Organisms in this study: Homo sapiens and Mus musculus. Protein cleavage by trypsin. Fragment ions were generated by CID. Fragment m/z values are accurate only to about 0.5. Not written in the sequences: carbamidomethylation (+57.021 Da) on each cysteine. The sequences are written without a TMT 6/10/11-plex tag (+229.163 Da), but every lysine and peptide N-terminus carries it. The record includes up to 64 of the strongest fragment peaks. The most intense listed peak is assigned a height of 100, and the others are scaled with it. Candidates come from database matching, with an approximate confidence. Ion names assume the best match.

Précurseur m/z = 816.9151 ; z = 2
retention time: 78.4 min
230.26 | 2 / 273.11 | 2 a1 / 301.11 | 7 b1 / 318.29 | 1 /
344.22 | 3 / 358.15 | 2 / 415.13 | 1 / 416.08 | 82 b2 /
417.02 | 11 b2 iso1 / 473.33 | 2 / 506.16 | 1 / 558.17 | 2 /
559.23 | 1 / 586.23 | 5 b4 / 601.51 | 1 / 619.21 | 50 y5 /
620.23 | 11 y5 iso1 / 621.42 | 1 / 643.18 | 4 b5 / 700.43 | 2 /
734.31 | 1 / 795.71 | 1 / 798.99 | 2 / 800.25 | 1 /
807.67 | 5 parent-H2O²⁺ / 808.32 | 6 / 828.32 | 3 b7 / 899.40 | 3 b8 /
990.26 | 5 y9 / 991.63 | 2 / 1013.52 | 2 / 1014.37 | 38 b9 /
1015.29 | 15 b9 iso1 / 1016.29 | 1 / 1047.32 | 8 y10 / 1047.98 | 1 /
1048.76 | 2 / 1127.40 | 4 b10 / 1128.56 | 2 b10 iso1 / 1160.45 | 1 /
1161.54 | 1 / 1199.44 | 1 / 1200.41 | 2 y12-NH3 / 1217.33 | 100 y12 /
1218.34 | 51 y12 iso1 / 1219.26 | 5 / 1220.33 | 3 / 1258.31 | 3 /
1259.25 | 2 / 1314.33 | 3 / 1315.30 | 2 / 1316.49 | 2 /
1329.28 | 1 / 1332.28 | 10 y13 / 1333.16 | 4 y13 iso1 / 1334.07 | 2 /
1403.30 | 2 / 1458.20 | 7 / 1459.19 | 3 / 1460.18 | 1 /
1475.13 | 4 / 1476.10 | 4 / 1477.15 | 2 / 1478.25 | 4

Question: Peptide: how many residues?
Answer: It has 14 residues.

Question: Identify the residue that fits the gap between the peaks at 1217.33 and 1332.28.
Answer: Spacing 114.95 -> aspartate (D), residue mass 115.03.

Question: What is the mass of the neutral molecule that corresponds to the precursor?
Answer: 1631.816 Da [(m/z − 1.00728) × 2].

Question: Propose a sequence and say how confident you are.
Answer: {"ADGLGGQADLMAER": "99%"}